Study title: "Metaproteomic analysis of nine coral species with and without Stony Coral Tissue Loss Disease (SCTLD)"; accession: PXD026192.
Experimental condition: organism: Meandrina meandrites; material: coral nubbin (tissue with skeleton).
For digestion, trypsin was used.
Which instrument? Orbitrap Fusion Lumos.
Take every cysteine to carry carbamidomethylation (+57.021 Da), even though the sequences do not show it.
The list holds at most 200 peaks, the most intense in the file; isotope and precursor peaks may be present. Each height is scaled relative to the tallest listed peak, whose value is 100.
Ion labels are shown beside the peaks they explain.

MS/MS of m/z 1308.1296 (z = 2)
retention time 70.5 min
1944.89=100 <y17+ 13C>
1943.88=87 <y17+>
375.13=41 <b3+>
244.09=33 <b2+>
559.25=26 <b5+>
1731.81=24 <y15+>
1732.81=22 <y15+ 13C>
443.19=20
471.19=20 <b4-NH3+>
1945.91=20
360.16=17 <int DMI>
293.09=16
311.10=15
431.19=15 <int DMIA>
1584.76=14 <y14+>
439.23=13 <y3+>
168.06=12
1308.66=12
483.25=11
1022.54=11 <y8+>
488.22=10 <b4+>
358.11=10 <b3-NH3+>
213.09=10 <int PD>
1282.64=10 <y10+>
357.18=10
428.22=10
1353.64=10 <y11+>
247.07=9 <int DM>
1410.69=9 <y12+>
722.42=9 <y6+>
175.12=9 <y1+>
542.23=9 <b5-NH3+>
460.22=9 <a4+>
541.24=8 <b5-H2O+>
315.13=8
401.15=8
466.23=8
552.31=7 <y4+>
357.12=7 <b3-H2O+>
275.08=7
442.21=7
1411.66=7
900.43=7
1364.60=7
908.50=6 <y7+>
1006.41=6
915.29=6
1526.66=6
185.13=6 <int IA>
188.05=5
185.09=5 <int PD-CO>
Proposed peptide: QDMIAIPDFSSGAMENWGLITYR
Conf.: very likely
Competing matches: none found
Modifications: none
Chemical formula: C116H175N29O36S2
Calculated monoisotopic mass: 2614.2196 Da
Matched intensity: 73%
Measured neutral mass: 2614.245 Da
Residues the ladder does not order: Q1-D2, P7-D8, M14-E15, G18-L19, T21-Y22